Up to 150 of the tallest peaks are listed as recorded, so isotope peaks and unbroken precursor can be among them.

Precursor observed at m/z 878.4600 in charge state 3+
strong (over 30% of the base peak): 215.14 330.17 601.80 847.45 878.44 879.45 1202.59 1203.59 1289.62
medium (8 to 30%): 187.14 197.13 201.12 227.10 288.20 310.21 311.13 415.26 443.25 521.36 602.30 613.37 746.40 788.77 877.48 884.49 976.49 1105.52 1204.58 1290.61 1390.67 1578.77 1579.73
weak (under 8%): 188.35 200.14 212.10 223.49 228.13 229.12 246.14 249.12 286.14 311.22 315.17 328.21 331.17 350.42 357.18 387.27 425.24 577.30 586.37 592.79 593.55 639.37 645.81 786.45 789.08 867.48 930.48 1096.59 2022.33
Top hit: TLDIPVLFGVSTTSPEETC[+57.0215]AQVIR (secure, 99%)
Modified residues: carbamidomethylation on C19
Theoretical neutral mass: 2632.3418 Da
Precursor error: +6.2 ppm
Intensity explained: 70%
Cleavages seen: 14 of 23
Protein: ATPase family AAA domain-containing protein 2 (ATAD2, Q6PL18)
Position in protein: 824-847
Protein's organism: Homo sapiens
Fragment ions:
187.14  a2
197.13  b2-H2O
200.14  internal-QV-CO
201.12  internal-LD-CO
215.14  b2
227.10  internal-PE
228.13  internal-QV
229.12  internal-LD
286.14  internal-TSP
288.20  y2
310.21  internal-IPV
330.17  b3
331.17  b3 M+1
387.27  y3
415.26  a4
425.24  b4-H2O
443.25  b4
586.37  y5
592.79  y10-H2O++
601.80  y10++
602.30  y10++ M+1
613.37  internal-PVLFGV
639.37  b6
746.40  y6
847.45  y7
976.49  y8
1105.52  y9
1202.59  y10
1203.59  y10 M+1
1289.62  y11
1390.67  y12

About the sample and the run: The sample was obtained from Homo sapiens. Conditions of this sample: material: cord blood-derived erythroid cells; fraction: SCX fraction 3; method: Q Exactive, label-free. Fragmentation mode: HCD.